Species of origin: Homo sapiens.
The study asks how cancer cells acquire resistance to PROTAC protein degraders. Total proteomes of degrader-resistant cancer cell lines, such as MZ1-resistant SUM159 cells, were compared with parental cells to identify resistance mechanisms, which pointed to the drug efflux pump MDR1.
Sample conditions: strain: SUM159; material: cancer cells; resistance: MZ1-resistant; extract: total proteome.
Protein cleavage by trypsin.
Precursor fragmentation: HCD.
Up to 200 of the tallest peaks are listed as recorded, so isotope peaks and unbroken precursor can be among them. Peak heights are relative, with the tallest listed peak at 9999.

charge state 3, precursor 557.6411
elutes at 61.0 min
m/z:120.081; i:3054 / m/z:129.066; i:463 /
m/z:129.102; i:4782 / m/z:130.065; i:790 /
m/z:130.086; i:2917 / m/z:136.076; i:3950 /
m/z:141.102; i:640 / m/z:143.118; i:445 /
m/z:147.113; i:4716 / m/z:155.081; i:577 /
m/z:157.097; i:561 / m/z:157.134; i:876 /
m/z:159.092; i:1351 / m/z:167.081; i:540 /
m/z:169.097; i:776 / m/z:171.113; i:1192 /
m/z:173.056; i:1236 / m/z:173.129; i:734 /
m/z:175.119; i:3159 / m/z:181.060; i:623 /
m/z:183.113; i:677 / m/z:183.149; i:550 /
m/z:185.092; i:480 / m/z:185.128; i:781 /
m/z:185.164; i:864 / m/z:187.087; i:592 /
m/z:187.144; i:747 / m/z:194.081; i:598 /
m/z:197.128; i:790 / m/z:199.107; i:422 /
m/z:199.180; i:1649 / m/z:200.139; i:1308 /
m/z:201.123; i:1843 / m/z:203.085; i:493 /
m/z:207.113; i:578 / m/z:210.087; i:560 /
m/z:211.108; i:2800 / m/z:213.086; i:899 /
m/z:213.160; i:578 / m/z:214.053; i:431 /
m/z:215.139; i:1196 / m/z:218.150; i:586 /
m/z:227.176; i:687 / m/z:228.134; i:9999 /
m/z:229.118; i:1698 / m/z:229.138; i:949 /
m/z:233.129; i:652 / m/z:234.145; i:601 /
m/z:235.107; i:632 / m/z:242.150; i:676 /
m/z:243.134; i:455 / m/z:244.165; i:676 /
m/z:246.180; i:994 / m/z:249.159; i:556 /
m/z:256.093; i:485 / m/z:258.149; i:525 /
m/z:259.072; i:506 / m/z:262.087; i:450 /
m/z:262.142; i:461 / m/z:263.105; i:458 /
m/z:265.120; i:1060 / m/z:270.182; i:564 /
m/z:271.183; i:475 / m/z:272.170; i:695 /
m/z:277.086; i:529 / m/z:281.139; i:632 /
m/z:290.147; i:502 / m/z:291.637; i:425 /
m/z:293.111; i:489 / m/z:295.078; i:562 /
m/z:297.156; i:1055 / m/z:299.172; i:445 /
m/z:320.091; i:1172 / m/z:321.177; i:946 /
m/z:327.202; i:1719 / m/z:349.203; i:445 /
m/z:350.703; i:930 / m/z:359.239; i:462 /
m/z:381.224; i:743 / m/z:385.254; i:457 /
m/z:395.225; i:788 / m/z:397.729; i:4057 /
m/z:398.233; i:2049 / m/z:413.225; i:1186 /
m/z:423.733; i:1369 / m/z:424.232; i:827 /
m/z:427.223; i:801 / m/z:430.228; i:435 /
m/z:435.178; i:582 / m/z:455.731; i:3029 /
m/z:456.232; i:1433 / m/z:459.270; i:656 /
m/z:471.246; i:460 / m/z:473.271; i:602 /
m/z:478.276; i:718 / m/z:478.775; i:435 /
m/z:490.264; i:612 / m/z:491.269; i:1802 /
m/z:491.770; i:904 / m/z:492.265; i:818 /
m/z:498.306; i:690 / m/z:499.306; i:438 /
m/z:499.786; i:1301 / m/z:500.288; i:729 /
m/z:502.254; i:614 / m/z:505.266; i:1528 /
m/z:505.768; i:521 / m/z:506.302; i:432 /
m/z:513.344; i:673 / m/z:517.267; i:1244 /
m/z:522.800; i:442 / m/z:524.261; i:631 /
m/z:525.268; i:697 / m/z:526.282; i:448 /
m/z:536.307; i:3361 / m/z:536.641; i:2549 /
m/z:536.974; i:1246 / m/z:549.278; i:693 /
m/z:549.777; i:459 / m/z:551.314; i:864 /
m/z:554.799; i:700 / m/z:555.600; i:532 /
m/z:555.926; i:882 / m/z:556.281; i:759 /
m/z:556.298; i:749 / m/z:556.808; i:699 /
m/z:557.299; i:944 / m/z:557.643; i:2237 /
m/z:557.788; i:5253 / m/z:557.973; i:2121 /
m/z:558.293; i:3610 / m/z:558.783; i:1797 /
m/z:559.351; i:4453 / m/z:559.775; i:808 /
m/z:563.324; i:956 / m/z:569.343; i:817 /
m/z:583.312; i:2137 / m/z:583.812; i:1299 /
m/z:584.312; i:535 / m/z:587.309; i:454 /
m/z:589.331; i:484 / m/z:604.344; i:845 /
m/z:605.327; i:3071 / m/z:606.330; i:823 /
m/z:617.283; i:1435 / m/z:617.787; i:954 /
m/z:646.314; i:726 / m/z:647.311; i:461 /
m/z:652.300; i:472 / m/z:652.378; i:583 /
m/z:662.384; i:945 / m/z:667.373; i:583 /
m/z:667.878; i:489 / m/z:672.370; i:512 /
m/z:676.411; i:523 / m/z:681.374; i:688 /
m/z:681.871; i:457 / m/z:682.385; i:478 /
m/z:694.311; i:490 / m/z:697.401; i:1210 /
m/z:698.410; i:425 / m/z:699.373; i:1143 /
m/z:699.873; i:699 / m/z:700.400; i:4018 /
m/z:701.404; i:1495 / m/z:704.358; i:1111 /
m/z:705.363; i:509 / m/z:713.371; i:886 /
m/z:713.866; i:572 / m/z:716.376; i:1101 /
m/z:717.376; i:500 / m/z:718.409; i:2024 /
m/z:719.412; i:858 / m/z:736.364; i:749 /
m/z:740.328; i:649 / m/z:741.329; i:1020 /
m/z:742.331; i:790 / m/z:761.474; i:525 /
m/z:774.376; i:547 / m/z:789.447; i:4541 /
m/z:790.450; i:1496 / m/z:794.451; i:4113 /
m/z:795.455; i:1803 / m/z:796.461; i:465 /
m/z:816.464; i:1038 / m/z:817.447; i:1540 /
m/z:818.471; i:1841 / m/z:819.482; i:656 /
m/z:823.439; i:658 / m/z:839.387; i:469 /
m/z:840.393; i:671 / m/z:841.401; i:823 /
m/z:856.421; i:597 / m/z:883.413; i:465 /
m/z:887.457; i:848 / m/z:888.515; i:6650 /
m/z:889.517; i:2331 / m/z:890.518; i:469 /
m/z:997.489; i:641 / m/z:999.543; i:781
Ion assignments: y1 +K = 147.113, y2 +V = 246.180, y4 +PY = 506.302, y5 +G = 563.324, y6 +V = 662.384, y8 +GV = 818.471, y9(2+) +H = 478.276, y11(2+) +AM(ox) = 587.309, b4 = 498.306, b5 +A = 569.343, b6 +M(ox) = 716.376, b7(2+) +H = 427.223, b8(2+) +G = 455.731, b9(2+) +V = 505.266, b10(2+) +V = 554.799, b11(2+) +G = 583.312, b13(2+) +PY = 713.371, y1-18 = 129.102, y1-17 = 130.086, b6-64 = 652.378, b13-18(2+) = 704.358, precursor-64(3+) = 536.307, precursor(3+) = 557.643, Imm-Y = 136.076, b8(2+) M+1 = 456.232, y9(2+) M+1 = 478.775, b4 M+1 = 499.306, b9(2+) M+1 = 505.768, precursor-64(3+) M+1 = 536.641, precursor-64(3+) M+2 = 536.974, precursor(3+) M+1 = 557.973, b11(2+) M+1 = 583.812, b11(2+) M+2 = 584.312, b6 M+1 = 717.376, y8 M+1 = 819.482
Peptide matches:
#1 IRIDAM(ox)HGVVGPYVK (98%)
PTMs: oxidation on M6
Precursor mass error: +2.4 ppm
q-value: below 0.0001
Species: Homo sapiens
Measured neutral mass: 1669.901 Da
Residues whose order the peaks leave open: I1-D4, P12-Y13
Further peaks fit a co-eluting peptide: VQVALGNISSK (2+, m/z 558.33): b2 = 228.134, y2 = 234.145, y3 = 321.177, b3 = 327.202, y6 = 605.327, b7 = 682.385, y7 = 718.409, y8 = 789.447, y9 = 888.515